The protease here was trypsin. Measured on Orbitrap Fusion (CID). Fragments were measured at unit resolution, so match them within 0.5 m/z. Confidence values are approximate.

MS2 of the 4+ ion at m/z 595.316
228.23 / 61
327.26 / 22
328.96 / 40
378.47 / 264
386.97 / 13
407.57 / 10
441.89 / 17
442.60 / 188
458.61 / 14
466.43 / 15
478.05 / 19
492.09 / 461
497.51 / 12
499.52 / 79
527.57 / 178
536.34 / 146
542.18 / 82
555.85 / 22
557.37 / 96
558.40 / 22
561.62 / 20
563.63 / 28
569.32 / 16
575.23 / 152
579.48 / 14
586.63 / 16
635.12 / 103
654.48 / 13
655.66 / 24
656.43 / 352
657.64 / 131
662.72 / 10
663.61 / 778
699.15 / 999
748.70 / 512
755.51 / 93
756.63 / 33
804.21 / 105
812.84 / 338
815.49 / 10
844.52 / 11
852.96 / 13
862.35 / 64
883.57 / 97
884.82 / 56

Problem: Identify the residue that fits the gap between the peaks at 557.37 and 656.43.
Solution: The gap equals 99.06 and corresponds to valine (V), which has a residue mass of 99.07.

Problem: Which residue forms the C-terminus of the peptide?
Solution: Arginine [R].

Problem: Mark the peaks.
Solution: {"663.61": "y(11)++", "699.15": "y(12)++", "748.70": "y(13)++", "499.52": "y(13)+++", "542.18": "y(14)+++", "575.23": "y(15)+++", "557.37": "b(3)", "656.43": "b(4)", "755.51": "b(5)", "883.57": "b(6)", "492.09": "b(7)++", "527.57": "b(8)++", "555.85": "b(9)++", "378.47": "y(6)++ or b(5)++", "442.60": "y(11)+++ or b(6)++", "635.12": "y(10)++ or y(17)-H2O+++", "812.84": "y(14)++ or b(13)++", "558.40": "b(3) isotope", "756.63": "b(5) isotope"}

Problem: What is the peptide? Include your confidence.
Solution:
  [TMT6plex]-DLVVVQVAGFQTHGEEQHR [99%]

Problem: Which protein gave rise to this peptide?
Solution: Nuclear transport factor 2 (PAPYR_1340, A0ABQ8UTJ8), residues 80 to 98.